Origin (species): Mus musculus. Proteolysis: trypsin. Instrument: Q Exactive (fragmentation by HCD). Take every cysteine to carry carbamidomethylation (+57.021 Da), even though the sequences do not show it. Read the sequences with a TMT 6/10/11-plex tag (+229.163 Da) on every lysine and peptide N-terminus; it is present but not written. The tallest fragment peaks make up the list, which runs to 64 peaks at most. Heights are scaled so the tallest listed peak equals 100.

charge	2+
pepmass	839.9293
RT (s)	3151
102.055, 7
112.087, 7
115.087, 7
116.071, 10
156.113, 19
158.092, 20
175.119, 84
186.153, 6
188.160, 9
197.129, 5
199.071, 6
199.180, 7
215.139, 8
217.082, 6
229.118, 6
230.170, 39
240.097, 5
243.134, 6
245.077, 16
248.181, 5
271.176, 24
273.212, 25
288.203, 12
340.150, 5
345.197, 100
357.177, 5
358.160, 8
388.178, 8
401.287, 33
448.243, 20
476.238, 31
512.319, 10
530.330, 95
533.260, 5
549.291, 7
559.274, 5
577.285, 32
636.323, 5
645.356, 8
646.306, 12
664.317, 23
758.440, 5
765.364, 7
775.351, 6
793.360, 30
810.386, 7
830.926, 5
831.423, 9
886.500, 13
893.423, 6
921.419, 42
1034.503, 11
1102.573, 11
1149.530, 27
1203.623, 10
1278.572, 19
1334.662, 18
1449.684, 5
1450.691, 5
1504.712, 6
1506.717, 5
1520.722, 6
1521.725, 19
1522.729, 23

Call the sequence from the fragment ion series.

The neutral mass of the precursor (m/z 839.9293, 2+) is 1677.844 Da.

Stepping through the y ions from the C-terminus, beginning from water plus a proton (19.018):
y1 175.119: +156.101 = R
y2 288.203: +113.084 = L/I
y3 401.287: +113.084 = L/I
y4 530.330: +129.043 = E
y5 645.356: +115.026 = D
y6 758.440: +113.084 = L/I
y7 886.500: +128.060 = Q
y9 1102.573: +216.073 = a gap, perhaps D + T, or E + S
y10 1203.623: +101.050 = T
y11 1334.662: +131.039 = M
Beyond the last y ion, up to the whole peptide (MH+): 344.19 = D with the terminal +229.16

b ions in order from the N-terminus, measured from a proton (1.007):
b1 345.197: +344.190 = D with the terminal +229.16
b2 476.238: +131.041 = M
b3 577.285: +101.047 = T
b4 664.317: +87.032 = S
b5 793.360: +129.043 = E
b6 921.419: +128.059 = Q
b7 1034.503: +113.084 = L/I
b8 1149.530: +115.027 = D
b9 1278.572: +129.042 = E
Gap from the last b ion to MH+ - H2O: 382.27 = an unassigned stretch

The match is DMTSEQLDEILR (calculated mass 1677.845 Da). Note that the steps do not separate L from I.

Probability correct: 0.99
Interpreted peaks: 102.055 immonium E | 112.087 immonium R-17 | 158.092 y1-17 | 175.119 y1 | 199.071 internal SE-18 | 215.139 internal EI-28 | 217.082 internal SE | 229.118 internal LD | 230.170 whole tag | 243.134 internal EI | 245.077 internal DE | 271.176 y2-17 | 288.203 y2 | 340.150 internal LDE-18 | 345.197 b1 | 357.177 internal QLD | 358.160 internal LDE | 401.287 y3 | 448.243 a2 | 476.238 b2 | 512.319 y4-18 | 530.330 y4 | 549.291 a3 | 559.274 b3-18 | 577.285 b3 | 636.323 a4 | 645.356 y5 | 646.306 b4-18 | 664.317 b4 | 758.440 y6 | 765.364 a5 | 775.351 b5-18 | 793.360 b5 | 830.926 p-18^2+ | 831.423 p-17^2+ | 886.500 y7 | 893.423 a6 | 921.419 b6 | 1034.503 b7 | 1102.573 y9 | 1149.530 b8 | 1203.623 y10 | 1278.572 b9 | 1334.662 y11